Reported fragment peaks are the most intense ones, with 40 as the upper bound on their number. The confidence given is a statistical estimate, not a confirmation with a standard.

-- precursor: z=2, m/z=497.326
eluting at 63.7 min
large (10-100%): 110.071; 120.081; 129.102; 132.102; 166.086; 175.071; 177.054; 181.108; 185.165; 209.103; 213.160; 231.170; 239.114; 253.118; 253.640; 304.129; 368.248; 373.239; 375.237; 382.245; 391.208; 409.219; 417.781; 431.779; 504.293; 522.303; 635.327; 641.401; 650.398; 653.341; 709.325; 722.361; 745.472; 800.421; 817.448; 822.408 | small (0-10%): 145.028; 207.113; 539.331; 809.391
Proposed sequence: HALSLKIVL
Posterior probability: 99%
Other contenders: none close
Modified residues: none
Chemical formula: C47H84N12O11
Theoretical neutral mass: 992.6383 Da
Backbone bonds with an ion: 6 of 8
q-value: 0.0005
From protein: Nuclear pore complex protein Nup155 (NUP155, O75694)
Location: 1242-1250
Precursor neutral mass: 992.637 Da
Order taken from the database: H1-A2, L3-S4
Annotation: 132.102 = y1 | 231.170 = y2 | 209.103 = b2 | 409.219 = b4 | 522.303 = b5 | 650.398 = b6 | 382.245 = b7²⁺ | 431.779 = b8²⁺ | 213.160 = y2-H2O | 391.208 = b4-H2O | 504.293 = b5-H2O | 745.472 = b7-H2O | 373.239 = b7-H2O²⁺ | 181.108 = a2 | 110.071 = immonium H

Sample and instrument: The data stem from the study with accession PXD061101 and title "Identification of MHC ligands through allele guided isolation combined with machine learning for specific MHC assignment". Sample: Homo sapiens. Experimental condition: strain: LP-1; material: cell line MHC class I immunopeptides; extract: 35% acetonitrile C18 elution. No enzymatic digestion preceded the measurement of these peptides. Spectra were recorded on Q Exactive using HCD fragmentation.